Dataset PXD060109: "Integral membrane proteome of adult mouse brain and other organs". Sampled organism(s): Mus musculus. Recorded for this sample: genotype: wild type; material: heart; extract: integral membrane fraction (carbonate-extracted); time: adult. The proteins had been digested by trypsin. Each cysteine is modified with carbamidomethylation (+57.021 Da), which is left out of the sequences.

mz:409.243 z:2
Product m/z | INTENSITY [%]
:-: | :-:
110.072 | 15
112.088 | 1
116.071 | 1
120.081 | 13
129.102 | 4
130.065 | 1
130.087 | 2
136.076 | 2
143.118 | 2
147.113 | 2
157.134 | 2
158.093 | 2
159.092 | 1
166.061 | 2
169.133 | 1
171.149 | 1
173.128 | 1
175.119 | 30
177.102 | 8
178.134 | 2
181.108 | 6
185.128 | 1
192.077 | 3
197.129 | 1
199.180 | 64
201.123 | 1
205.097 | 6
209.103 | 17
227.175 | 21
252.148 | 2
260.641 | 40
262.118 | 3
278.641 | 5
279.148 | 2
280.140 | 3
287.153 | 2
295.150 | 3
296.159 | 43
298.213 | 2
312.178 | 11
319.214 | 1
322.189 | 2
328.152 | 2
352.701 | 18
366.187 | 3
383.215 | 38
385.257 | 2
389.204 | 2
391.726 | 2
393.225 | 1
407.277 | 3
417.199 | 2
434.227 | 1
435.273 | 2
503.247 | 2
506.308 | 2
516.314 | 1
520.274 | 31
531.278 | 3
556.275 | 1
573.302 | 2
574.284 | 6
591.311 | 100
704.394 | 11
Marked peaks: y1 at 175.119; y2 at 312.178; y3 at 383.215; y4 at 520.274; y4++ at 260.641; y5 at 591.311; y5++ at 296.159; y6 at 704.394; y6++ at 352.701; b2 at 227.175; b3 at 298.213; b4 at 435.273; b5 at 506.308; b6++ at 322.189; y1-NH3 at 158.093; y2-NH3 at 295.150; y3-NH3 at 366.187; y4-NH3 at 503.247; y5-NH3 at 574.284; a2 at 199.180; a4 at 407.277; internal IA-CO at 157.134; internal AH-CO at 181.108; internal IA at 185.128; internal AH at 209.103; internal AHA at 280.140; internal IAHA at 393.225; internal AHAH at 417.199; imm. H at 110.072; imm. R-NH3 at 112.088
Suggested sequence: LIAHAHR (prob. 99%)
Mods: none | Formula: C36H60N14O8 | Theoretical neutral mass: 816.4719 Da | Bond coverage: 6 of 6 | Protein: MICOS complex subunit Mic60 (Immt, Q8CAQ8) | Location: 403-409 | Species: Mus musculus